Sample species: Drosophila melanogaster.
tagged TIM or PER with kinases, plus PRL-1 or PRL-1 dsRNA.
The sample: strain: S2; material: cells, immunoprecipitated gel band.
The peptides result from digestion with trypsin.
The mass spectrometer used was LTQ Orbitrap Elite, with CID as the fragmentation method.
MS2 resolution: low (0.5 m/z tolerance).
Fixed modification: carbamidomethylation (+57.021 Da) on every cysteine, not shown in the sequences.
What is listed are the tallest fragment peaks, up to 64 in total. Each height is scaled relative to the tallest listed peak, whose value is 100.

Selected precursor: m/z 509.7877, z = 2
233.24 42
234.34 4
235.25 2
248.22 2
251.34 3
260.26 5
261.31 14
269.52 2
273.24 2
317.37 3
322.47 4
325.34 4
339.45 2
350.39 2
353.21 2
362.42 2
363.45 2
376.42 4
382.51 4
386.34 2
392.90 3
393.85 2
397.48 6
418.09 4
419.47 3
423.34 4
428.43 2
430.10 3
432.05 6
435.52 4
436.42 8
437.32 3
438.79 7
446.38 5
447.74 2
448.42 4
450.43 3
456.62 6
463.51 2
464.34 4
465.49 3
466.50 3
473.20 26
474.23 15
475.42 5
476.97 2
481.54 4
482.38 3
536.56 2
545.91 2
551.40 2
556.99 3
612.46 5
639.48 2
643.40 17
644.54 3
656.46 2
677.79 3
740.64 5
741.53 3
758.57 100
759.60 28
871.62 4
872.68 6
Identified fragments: [(260.26, "y2"), (397.48, "y3"), (643.40, "y5"), (758.57, "y6"), (871.62, "y7"), (261.31, "b2"), (376.42, "b3"), (872.68, "b7"), (740.64, "y6-H2O"), (233.24, "a2"), (644.54, "y5 isotope")]
ID: FIDFVHLK
Posterior probability: 99%
Modified residues: none
Calculated mass: 1017.5648 Da
Mass error: -3.8 ppm
Bond coverage: 6 of 7
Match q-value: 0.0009
Source protein: Period circadian protein (per, P07663)
Location: 274-281
Measured neutral mass: 1017.561 Da
Termini: one end was not made by the enzyme
Stretches of unproven order: F4-V5